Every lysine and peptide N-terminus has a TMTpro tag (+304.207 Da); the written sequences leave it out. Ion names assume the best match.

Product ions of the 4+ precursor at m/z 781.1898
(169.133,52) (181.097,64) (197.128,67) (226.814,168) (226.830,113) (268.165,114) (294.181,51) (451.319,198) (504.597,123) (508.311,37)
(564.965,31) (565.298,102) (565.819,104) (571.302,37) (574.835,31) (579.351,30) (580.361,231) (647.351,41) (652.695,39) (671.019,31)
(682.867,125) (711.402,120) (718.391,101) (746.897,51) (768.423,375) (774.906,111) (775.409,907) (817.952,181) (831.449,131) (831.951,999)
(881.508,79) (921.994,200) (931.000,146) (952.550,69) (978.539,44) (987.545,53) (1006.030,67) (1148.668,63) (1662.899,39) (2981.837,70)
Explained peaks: y1 +K at 451.32; y2 +E at 580.36; y3 +M at 711.40; y4 +G at 768.42; y5 +L at 881.51; y6 +A at 952.55; y8 +PV at 1148.67; y8++ at 574.84; b3++ +YKD at 508.31; b4++ +D at 565.82; b5++ +Y at 647.35; b6++ +A at 682.87; b7++ +A at 718.39; b8++ +G at 746.90; b9++ +G at 775.41; b10 +I at 1662.90; b10++ at 831.95; b12++ +PT at 931.00; b13++ +L at 987.55; b12-H2O++ at 921.99; b13-H2O++ at 978.54; internal PV-CO at 169.13; internal PV at 197.13; internal GIP at 268.17; internal PTLPVA at 579.35
Peptide matches:
#1 YKDDYAAGGIPTLPVALGMEK, near certain, 99%
PTMs: only the fixed ones | Calculated mass: 3120.7351 Da | Mass error: -1.6 ppm | Bond coverage: 16 of 20 | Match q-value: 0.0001 | Species: Bdellovibrio bacteriovorus | Order not shown by the fragments: Y1-D3, P11-T12, P14-V15

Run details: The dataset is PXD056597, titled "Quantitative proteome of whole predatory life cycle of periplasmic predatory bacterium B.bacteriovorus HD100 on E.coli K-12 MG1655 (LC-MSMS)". Material from Bdellovibrio bacteriovorus HD100 was analysed. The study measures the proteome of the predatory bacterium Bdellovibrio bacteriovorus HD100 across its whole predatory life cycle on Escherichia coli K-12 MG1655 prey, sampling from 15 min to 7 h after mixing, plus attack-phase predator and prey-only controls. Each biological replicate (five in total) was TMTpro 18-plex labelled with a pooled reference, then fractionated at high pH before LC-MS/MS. Sample conditions: strain: HD100 and K-12 MG1655; material: cell pellet; genotype: wild type; medium: Ca/HEPES buffer. The proteins were cleaved with trypsin. Instrument: Orbitrap Fusion Lumos.